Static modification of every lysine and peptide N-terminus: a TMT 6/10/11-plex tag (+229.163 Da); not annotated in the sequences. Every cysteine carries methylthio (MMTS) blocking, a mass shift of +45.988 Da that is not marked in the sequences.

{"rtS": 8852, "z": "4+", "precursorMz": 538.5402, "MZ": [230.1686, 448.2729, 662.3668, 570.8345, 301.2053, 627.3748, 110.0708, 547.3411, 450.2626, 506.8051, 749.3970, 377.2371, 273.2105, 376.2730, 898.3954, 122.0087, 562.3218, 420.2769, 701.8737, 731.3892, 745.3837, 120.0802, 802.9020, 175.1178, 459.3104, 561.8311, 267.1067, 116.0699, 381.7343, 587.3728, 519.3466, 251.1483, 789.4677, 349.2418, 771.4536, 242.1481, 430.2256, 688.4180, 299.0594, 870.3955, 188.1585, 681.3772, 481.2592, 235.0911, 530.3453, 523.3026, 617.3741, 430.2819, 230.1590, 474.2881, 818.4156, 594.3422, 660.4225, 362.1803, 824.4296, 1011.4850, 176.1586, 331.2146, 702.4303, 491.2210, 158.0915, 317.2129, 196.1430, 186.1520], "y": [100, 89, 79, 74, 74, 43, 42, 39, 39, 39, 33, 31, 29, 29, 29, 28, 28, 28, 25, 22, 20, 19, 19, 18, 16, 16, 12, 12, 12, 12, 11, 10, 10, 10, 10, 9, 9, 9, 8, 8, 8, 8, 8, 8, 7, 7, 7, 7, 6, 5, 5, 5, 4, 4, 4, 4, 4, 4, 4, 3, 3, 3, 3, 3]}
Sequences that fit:
1) AFVDSCLQLHETKR 0.99
Modified residues: only the fixed ones
Formula: C88[13C]8H157N23[15N]2O26S2
Calculated mass: 2150.1382 Da
Precursor error: -3.0 ppm
Matched intensity: 78%
Bonds covered: 12 of 13
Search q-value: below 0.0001
Order not fixed by the main ion series: T12-K13
Fragment matches: {"whole tag": 230.1686, "b2": 448.2729, "b4": 662.3668, "y7^2": 570.8345, "b1": 301.2053, "y8^2": 627.3748, "H immonium": 110.0708, "b3": 547.3411, "y5^2": 450.2626, "y6^2": 506.8051, "b5": 749.3970, "a1": 273.2105, "b6": 898.3954, "y7-NH3^2": 562.3218, "a2": 420.2769, "y9^2": 701.8737, "b5-H2O": 731.3892, "y10^2": 745.3837, "F immonium": 120.0802, "y11^2": 802.9020, "y1": 175.1178, "int(TK)": 459.3104, "y7-H2O^2": 561.8311, "int(HE)": 267.1067, "y4^2": 381.7343, "a3": 519.3466, "int(LH)": 251.1483, "int(LQ)": 242.1481, "a6": 870.3955, "b7": 1011.4850, "y1-NH3": 158.0915, "y3^2": 317.2129}

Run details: Species in the dataset: Mus musculus and Rattus norvegicus. The proteins underwent trypsin digestion. Instrument = Q Exactive HF.